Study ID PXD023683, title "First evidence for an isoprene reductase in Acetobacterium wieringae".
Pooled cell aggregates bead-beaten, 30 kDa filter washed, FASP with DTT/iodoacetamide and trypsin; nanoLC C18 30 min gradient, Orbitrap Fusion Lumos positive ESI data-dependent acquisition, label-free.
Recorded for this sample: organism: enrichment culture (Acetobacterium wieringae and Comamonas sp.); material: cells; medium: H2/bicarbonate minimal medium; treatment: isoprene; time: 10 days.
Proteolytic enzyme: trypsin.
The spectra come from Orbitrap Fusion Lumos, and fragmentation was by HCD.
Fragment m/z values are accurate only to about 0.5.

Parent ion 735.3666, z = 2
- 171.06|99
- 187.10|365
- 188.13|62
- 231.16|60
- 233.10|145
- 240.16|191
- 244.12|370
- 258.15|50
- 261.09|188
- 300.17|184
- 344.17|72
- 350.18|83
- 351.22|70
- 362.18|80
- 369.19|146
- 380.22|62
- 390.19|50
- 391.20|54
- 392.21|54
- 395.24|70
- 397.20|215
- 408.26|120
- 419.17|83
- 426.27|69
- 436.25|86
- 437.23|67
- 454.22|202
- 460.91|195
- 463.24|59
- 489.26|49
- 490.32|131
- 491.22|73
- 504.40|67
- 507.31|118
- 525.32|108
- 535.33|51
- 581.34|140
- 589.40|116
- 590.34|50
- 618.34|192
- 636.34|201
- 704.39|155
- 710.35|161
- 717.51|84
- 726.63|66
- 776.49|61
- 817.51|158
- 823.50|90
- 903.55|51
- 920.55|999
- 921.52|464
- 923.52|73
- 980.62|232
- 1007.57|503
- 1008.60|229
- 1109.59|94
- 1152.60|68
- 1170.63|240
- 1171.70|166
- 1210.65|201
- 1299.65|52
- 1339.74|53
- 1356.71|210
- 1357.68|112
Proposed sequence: IGEYSPIESVYGR
Reliability: 99%
Alternative assignments: none
Elemental formula: C66H100N16O22
Calculated mass: 1468.7198 Da
Precursor error: -0.8 ppm
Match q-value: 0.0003
Precursor neutral mass: 1468.719 Da
Assigned peaks:
920.55 y8
1007.57 y9
921.52 y8 M+1
1170.63 y10
1008.60 y9 M+1
1356.71 y12
1210.65 a11
460.91 y8++
300.17 b3
1171.70 y10 M+1
710.35 y6
581.34 y5
1357.68 y12 M+1
171.06 b2
823.50 y7
395.24 y3
1152.60 y10-H2O
504.40 y9++
726.63 precursor-H2O++
463.24 b4
1339.74 y12-NH3
1299.65 y11
903.55 y8-NH3